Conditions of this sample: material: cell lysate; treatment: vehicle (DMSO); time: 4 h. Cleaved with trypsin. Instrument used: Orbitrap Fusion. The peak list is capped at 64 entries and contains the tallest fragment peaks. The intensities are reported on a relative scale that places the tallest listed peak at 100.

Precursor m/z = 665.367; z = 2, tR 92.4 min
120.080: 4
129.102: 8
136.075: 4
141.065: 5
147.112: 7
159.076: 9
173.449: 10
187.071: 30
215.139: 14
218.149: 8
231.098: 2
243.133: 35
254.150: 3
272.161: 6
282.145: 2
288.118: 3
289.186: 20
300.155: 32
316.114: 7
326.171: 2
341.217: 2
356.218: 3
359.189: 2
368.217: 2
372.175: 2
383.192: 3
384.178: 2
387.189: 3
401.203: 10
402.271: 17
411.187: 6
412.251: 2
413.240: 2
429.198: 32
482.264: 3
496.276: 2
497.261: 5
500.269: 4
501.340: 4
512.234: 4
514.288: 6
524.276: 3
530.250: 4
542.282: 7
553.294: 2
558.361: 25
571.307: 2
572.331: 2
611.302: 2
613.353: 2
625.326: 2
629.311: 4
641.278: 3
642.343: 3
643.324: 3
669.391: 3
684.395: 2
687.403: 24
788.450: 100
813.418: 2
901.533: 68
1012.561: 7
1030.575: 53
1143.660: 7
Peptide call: GEIEITEGVIAAK [0.99]
Modified residues: none
Chemical formula: C58H100N14O21
Share of listed intensity explained: 86%
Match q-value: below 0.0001
Peaks accounted for:
147.112 → y1
218.149 → y2
289.186 → y3
402.271 → y4
501.340 → y5
558.361 → y6
687.403 → y7
788.450 → y8
901.533 → y9
1030.575 → y10
1143.660 → y11
572.331 → y11(2+)
187.071 → b2
300.155 → b3
429.198 → b4
542.282 → b5
643.324 → b6
129.102 → y1-18
669.391 → y7-18
1012.561 → y10-18
282.145 → b3-18
411.187 → b4-18
524.276 → b5-18
159.076 → a2
272.161 → a3
401.203 → a4
514.288 → a5
215.139 → internal-IT
231.098 → internal-TE
243.133 → internal-EI
288.118 → internal-TEG
341.217 → internal-GVIA
356.218 → internal-IEI
372.175 → internal-EIE
387.189 → internal-TEGV